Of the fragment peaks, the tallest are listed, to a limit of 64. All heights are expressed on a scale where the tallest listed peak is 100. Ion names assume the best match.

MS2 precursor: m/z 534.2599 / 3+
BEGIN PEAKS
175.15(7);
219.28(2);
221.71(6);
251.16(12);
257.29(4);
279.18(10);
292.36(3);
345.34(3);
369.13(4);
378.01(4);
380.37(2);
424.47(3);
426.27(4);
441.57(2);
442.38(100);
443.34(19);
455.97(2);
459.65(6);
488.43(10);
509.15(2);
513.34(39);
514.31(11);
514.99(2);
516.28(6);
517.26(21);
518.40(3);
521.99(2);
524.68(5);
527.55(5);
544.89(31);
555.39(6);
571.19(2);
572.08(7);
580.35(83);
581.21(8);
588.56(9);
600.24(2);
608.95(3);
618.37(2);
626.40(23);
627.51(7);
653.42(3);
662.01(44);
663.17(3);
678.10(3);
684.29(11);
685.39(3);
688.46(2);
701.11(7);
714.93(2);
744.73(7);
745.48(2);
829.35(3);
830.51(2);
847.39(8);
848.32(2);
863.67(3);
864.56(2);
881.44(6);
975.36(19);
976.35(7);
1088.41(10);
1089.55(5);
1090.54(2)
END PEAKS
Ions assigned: 175.15: y1 | 345.34: y3 | 442.38: y4 | 221.71: y4^2 | 513.34: y5 | 626.40: y6 | 588.56: y10^2 | 662.01: y11^2 | 279.18: b2 | 426.27: b3 | 684.29: b5 | 847.39: b6 | 975.36: b7 | 488.43: b7^2 | 1088.41: b8 | 544.89: b8^2 | 580.35: b9^2 | 829.35: b6-18 | 251.16: a2 | 443.34: y4 M+1 | 514.31: y5 M+1 | 627.51: y6 M+1 | 685.39: b5 M+1 | 848.32: b6 M+1 | 976.35: b7 M+1 | 1089.55: b8 M+1
Rank 1: DYFEEYQIAPAVR (prob. 99%)
Molecular formula: C74H105N17O23; Mass error: +0.6 ppm; Explained intensity: 76%; Stretches of unproven order: D1-Y2, A11-V12

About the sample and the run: The study covers Bathymodiolus thermophilus and Bathymodiolus azoricus. The sample: material: gill tissue. Digestion was done with trypsin. Fragments were measured at unit resolution, so match them within 0.5 m/z.